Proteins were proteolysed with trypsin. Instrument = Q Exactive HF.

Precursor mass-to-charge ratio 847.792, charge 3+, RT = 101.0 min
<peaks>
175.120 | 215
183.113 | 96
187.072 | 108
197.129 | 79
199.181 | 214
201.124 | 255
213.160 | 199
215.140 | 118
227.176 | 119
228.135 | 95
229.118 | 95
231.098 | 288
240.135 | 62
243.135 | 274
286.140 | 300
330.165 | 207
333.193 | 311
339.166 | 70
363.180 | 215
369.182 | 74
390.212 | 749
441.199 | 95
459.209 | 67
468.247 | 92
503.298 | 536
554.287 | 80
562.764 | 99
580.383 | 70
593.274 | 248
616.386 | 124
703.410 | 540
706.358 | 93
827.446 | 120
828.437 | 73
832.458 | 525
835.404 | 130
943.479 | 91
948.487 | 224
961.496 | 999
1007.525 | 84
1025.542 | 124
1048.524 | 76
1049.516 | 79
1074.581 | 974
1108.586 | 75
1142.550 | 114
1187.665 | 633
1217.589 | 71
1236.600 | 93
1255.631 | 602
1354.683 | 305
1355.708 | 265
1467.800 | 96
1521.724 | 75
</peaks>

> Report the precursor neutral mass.
In daltons, 2540.354, from (m/z − 1.00728) × 3.

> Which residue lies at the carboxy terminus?
K, lysine.

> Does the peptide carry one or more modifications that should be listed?
No modification to report.

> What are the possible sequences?
IGGAGLRDSPTTEVLLEESILGWK (prob. 99%)

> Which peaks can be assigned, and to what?
333.193 = y2 +WK | 390.212 = y3 +G | 503.298 = y4 +L | 616.386 = y5 +I | 703.410 = y6 +S | 832.458 = y7 +E | 961.496 = y8 +E | 1074.581 = y9 +L | 1187.665 = y10 +L | 228.135 = b3 +IGG | 827.446 = b9 | 1025.542 = b11 +PT | 1255.631 = b13 +TE | 1354.683 = b14 +V | 1467.800 = b15 +L | 943.479 = y8-H2O | 1007.525 = b11-H2O | 1108.586 = b12-H2O | 183.113 = internal-SI-H2O | 199.181 = internal-LL-CO | 201.124 = internal-SI | 213.160 = internal-VL | 215.140 = internal-LE-CO | 227.176 = internal-LL | 229.118 = internal-EV | 231.098 = internal-TE | 243.135 = internal-LE | 286.140 = internal-SPT | 330.165 = internal-TEV | 459.209 = internal-LEES

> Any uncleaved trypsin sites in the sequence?
Yes, 1; the enzyme did not cut after R7.

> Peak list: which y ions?
y2, y3, y4, y5, y6, y7, y8, y9 and y10.

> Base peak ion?
The ion at m/z 961.496 is y8, corresponding to the last 8 residues (EESILGWK), charge 1+.

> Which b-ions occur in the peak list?
b3, b9, b11, b13, b14 and b15.